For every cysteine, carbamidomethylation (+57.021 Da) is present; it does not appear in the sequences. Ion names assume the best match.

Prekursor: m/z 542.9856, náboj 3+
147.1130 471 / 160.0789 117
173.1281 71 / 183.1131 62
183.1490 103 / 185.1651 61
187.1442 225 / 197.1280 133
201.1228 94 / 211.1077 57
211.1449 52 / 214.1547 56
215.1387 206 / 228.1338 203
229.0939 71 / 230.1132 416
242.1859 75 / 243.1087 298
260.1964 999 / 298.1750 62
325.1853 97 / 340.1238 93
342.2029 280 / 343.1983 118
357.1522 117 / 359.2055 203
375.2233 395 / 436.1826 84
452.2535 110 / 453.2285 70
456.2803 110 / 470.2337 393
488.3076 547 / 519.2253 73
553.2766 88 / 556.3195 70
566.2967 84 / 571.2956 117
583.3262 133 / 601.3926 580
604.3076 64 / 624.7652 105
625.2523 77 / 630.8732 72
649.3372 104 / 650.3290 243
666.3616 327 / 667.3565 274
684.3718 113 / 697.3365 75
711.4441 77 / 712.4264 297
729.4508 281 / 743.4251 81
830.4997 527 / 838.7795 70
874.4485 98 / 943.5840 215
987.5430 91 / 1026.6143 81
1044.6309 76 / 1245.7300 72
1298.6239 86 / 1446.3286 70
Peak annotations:
mz,ion
147.1130,y1
260.1964,y2
375.2233,y3
488.3076,y4
601.3926,y5
729.4508,y6
830.4997,y7
943.5840,y8
1044.6309,y9
228.1338,b2
470.2337,b4
583.3262,b5
684.3718,b6
242.1859,y2-H2O
711.4441,y6-H2O
712.4264,y6-NH3
1026.6143,y9-H2O
211.1077,b2-NH3
566.2967,b5-NH3
666.3616,b6-H2O
187.1442,IT-CO internal
197.1280,IT-H2O internal
215.1387,IT internal
229.0939,NN internal
230.1132,TQ internal
243.1087,NQ internal
325.1853,QIT-H2O internal
342.2029,LLD internal
343.1983,QIT internal
357.1522,NNQ internal
456.2803,QITL internal
Peptide candidates:
#1 LNNQITLTQLLDIK (99%)
Elemental formula: C72H127N19O23 | Calculated monoisotopic mass: 1625.9352 Da | Error: -0.2 ppm | Explained intensity: 72% | From protein: Response regulator (B9G79_07200, A0A1Z3N7B3) | Location: 356-369 | Organism: Bdellovibrio bacteriovorus | Measured neutral mass: 1625.935 Da | Stretches of unproven order: L1-N2, N3-Q4

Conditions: Conditions of this sample: organism: Bdellovibrio bacteriovorus; material: cells; extract: whole cell extract; method: Q Exactive, HCD, 120 min gradient. Proteins were digested with trypsin. How were the ions fragmented? By HCD.